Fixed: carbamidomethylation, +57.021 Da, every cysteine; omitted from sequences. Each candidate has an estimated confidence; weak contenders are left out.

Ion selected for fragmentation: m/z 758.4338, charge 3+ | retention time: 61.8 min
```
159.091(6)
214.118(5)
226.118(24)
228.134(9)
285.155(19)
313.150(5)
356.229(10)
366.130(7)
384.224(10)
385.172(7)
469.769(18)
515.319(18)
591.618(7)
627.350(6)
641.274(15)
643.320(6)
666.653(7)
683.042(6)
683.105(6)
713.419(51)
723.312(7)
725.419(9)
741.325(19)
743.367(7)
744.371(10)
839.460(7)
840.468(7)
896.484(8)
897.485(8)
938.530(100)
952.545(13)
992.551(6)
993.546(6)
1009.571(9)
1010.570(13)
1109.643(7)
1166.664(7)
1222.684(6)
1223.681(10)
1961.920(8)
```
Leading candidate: VANVPNTSLLVNIPQPTPASLK, probability 0.90
Mods: none; Chemical formula: C102H173N27O31; Theoretical neutral mass: 2272.2791 Da; Precursor error: +0.2 ppm; Intensity explained: 59%; Species: Homo sapiens; Observed mass: 2272.280 Da
Annotated peaks: int. NV at 214.12, int. PQ at 226.12, int. NI at 228.13, b3 at 285.16, int. PNT at 313.15, a4 at 356.23, b4 at 384.22, y9++ at 469.77, y5 at 515.32, y7 at 713.42, b9 at 896.48, b9 isotope at 897.49, y9 at 938.53, b10 at 1009.57, b12 at 1222.68

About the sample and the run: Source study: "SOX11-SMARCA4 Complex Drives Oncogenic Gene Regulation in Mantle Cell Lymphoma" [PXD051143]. Sampled organism(s): Homo sapiens. The sample: strain: JVM2; material: nuclear protein extract; genotype: BioID2-SOX11 fusion; treatment: doxycycline 0.1 ug/mL and biotin 50 uM; time: 24 h; extract: streptavidin pull-down of biotinylated proteins. Protease: trypsin. Acquisition: HCD on Orbitrap Fusion Lumos.